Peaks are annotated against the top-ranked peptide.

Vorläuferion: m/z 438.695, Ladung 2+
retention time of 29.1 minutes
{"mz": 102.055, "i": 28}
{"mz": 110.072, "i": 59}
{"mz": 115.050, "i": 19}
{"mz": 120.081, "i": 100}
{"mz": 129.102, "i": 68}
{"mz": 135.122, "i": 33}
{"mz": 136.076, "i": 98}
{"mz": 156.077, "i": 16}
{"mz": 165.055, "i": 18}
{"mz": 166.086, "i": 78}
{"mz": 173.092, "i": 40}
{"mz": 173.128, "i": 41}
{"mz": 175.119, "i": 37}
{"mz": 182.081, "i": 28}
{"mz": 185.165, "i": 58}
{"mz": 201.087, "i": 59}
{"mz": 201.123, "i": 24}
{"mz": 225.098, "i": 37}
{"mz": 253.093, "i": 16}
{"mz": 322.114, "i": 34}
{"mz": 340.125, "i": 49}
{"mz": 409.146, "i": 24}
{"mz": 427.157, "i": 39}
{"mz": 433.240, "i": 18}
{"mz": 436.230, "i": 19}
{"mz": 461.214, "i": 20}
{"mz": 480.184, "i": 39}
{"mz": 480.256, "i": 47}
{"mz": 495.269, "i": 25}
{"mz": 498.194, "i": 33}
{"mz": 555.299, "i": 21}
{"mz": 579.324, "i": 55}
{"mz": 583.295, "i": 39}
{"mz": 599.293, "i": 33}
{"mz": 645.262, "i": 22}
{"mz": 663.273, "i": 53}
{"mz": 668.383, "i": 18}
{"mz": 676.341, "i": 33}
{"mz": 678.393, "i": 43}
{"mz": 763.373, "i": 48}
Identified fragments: 166.086 is y1 | 461.214 is y4 | 663.273 is y6 | 115.050 is b2 | 645.262 is y6-H2O | 322.114 is int. SDH-H2O | 340.125 is int. SDH | 427.157 is int. SDHS | 110.072 is Imm-H | 120.081 is Imm-F
Matches:
* GGVSDHSAF (0.98)
PTMs: none; Calculated mass: 875.3773 Da; Cleavages seen: 4 of 8; Protein: Myomesin 2 (Myom2, Q14BI5); Position in protein: 361-369; Taxon: Mus musculus; Cleavage: one end was not made by the enzyme; Order not fixed by the main ion series: S4-D5, H6-A8

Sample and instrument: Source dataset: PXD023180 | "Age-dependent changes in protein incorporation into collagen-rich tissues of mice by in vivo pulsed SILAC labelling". The sample was obtained from Mus musculus. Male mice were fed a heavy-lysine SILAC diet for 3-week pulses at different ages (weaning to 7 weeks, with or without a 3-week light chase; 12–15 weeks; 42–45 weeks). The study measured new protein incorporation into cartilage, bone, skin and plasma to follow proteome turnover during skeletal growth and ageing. Digestion was done with trypsin. Fragmentation method: HCD.